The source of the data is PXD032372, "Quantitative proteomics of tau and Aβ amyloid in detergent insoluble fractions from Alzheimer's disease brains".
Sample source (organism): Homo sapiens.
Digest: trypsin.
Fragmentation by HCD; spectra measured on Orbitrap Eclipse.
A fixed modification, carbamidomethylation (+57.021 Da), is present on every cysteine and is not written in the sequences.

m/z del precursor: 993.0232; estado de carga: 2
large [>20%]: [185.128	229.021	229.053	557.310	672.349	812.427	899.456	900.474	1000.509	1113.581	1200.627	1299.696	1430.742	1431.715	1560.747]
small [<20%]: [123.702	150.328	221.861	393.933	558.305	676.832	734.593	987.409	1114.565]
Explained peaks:
185.128  b2
557.310  y5
812.427  y8
899.456  y9
1000.509  y10
1113.581  y11
1200.627  y12
1299.696  y13
1430.742  y14
Candidate sequences: {"LAIQEMVSLTSPSAPPTSR": "99%"}
Monoisotopic mass: 1984.0299 Da
Backbone bonds with an ion: 9 of 18
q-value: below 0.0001